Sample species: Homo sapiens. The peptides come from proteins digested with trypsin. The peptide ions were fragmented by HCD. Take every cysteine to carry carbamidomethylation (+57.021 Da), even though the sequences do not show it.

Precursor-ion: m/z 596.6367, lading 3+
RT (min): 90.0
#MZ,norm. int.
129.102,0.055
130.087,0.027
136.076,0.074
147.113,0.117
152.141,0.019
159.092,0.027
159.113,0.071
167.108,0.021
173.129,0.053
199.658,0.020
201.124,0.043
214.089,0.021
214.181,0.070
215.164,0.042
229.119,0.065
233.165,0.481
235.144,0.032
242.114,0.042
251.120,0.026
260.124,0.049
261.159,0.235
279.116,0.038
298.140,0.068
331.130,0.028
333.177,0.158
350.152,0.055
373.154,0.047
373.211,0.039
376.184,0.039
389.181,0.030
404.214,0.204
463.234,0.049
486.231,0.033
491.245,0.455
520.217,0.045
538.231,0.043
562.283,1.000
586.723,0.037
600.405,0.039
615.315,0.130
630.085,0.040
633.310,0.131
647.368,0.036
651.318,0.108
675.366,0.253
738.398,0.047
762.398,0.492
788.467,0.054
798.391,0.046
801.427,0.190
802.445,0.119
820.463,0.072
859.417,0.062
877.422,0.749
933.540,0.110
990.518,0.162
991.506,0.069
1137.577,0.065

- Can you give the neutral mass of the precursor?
  1786.888 Da, calculated as (m/z − 1.00728) × 3.

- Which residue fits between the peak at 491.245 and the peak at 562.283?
  The peaks are 71.038 apart, matching alanine (A) with residue mass 71.037.

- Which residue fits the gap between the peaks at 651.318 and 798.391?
  Delta = 147.073; match: phenylalanine (F) (residue mass 147.068).

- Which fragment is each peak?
    147.113 y1 +K
  333.177 y3 +GE
  404.214 y4 +A
  491.245 y5 +S
  562.283 y6 +A
  675.366 y7 +L
  762.398 y8 +S
  877.422 y9 +D
  990.518 y10 +L
  1137.577 y11 +F
  261.159 b2 +LF
  651.318 b6
  798.391 b7 +F
  129.102 y1-H2O
  130.087 y1-NH3
  859.417 y9-H2O
  633.310 b6-H2O
  233.165 a2
  173.129 int(SL-CO)
  201.124 int(SL)
  229.119 int(LD)
  242.114 int(STA-H2O)
  251.120 int(MF-CO)
  260.124 int(STA)
  279.116 int(MF)
  350.152 int(AMF)
  376.184 int(FLD)

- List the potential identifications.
  1. LFSTAMFLDSLASAGEK: 99%